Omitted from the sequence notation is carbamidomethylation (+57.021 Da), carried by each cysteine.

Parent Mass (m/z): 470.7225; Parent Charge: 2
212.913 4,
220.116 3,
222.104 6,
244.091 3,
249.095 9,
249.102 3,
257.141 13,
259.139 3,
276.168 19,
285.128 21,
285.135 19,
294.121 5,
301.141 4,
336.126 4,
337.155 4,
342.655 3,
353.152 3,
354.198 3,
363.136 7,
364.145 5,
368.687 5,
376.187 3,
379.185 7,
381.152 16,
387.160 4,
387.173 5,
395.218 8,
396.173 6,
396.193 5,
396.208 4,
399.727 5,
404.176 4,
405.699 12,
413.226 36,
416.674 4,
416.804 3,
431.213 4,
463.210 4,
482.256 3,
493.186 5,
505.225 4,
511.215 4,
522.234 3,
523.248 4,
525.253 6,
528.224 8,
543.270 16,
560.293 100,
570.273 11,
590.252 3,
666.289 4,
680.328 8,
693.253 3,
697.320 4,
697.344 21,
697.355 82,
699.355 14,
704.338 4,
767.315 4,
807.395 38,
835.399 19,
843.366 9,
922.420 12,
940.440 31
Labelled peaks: 276.168 y2+; 413.226 y3+; 560.293 y4+; 697.355 y5+; 244.091 b2+; 381.152 b3+; 528.224 b4+; 259.139 y2-NH3+; 395.218 y3-H2O+; 396.193 y3-NH3+; 543.270 y4-NH3+; 680.328 y5-NH3+; 807.395 y6-H2O+; 363.136 b3-H2O+; 353.152 a3+; 940.440 precursor+; 257.141 HF-CO internal; 285.135 HF internal
Sequence: DQHFHTR 98%
Modified residues: none
Matched intensity: 60%
Bonds covered: 4 of 6
Protein: AcoR-family transcriptional regulator (CCNA_03694, A0A0H3CC89)
Residues: 141-147
Species: Caulobacter vibrioides
Order not shown by the fragments: D1-Q2, T6-R7

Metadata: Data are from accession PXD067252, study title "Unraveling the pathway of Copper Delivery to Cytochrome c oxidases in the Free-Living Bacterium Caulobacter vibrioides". Sample source (organism): Caulobacter vibrioides NA1000. The proteins were cleaved with trypsin. Note that the instrument was timsTOF Pro.